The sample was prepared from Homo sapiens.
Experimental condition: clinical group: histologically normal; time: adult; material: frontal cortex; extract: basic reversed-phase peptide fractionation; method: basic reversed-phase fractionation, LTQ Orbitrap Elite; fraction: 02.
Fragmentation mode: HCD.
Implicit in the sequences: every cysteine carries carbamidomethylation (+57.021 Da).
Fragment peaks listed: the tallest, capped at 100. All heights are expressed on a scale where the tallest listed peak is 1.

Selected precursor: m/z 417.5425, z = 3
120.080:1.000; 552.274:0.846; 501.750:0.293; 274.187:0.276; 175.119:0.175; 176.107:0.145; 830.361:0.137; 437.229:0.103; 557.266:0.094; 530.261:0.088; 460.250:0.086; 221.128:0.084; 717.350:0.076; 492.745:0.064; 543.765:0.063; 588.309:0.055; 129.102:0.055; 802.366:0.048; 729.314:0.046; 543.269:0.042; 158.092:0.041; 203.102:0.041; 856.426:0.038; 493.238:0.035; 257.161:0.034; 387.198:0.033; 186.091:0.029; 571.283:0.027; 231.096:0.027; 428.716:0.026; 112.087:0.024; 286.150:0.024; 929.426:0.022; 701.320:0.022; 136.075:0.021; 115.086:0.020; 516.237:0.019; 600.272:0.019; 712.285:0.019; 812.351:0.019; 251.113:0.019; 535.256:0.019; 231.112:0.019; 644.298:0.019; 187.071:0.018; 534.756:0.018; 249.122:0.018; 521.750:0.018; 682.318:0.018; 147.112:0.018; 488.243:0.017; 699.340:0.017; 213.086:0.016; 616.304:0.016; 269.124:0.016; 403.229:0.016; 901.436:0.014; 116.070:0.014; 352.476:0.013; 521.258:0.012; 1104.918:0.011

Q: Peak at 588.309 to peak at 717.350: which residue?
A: The two peaks differ by 129.041; this matches glutamate (E), residue mass 129.043.

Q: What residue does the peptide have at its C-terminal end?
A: R (arginine).

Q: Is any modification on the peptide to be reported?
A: No modification to report.

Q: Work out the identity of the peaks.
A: 175.119 y1 +R; 274.187 y2 +V; 403.229 y3 +E; 460.250 y4 +G; 588.309 y5 +Q; 717.350 y6 +E; 437.229 y7²⁺ +R; 501.750 y8²⁺ +E; 552.274 y9²⁺ +T; 249.122 b2 +FT; 158.092 y1-NH3; 257.161 y2-NH3; 571.283 y5-NH3; 699.340 y6-H2O; 856.426 y7-NH3; 428.716 y7-NH3²⁺; 492.745 y8-H2O²⁺; 493.238 y8-NH3²⁺; 543.269 y9-H2O²⁺; 543.765 y9-NH3²⁺; 231.112 b2-H2O; 221.128 a2; 187.071 internal-GE; 203.102 internal-TE-CO; 213.086 internal-TE-H2O; 231.096 internal-TE; 286.150 internal-ER; 387.198 internal-TER; 516.237 internal-TERE; 112.087 immonium R-NH3; 120.080 immonium F

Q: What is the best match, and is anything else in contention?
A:
  FTEREQGEVR, probability 0.99

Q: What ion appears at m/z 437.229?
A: m/z 437.229 is labelled y7²⁺, which refers to the last 7 residues (REQGEVR), charge 2+.

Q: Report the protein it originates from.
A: Ubiquitin carboxyl-terminal hydrolase isozyme L1 (UCHL1, P09936), residues 204 to 213.

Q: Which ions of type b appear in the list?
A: b2.

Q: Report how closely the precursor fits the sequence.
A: The error is +0.4 ppm relative to the theoretical m/z of 417.5423.